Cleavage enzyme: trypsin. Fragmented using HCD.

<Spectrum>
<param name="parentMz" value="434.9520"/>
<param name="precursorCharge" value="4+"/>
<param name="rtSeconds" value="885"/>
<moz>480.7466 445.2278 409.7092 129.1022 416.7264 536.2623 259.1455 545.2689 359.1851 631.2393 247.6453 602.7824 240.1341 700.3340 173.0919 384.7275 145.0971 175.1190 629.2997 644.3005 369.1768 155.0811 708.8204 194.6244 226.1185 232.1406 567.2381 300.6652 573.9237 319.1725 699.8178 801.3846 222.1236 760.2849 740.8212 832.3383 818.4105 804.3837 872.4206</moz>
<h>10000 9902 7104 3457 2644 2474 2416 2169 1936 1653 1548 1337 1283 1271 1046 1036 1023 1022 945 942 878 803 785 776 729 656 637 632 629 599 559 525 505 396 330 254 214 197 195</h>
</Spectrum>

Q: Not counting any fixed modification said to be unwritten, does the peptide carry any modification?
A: Yes, oxidation on M4.

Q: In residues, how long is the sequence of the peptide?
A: Number of residues: 15.

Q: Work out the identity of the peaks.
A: [(175.12, "y1"), (232.14, "y2"), (194.62, "y3++"), (259.15, "y4++"), (359.19, "y6++"), (818.41, "y7"), (409.71, "y7++"), (445.23, "y8++"), (480.75, "y9++"), (545.27, "y10++"), (602.78, "y11++"), (740.82, "y13++"), (629.30, "y5-NH3"), (700.33, "y6-NH3"), (801.38, "y7-NH3"), (872.42, "y8-NH3"), (536.26, "y10-H2O++"), (708.82, "y13-CH4SO++"), (240.13, "b2-NH3"), (369.18, "b3-NH3"), (631.24, "b5-NH3"), (760.28, "b6-NH3"), (145.10, "AT-CO internal"), (155.08, "AT-H2O internal"), (173.09, "AT internal")]

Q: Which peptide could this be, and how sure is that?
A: QKEM(ox)DEAATAEERGR
Confidence: confident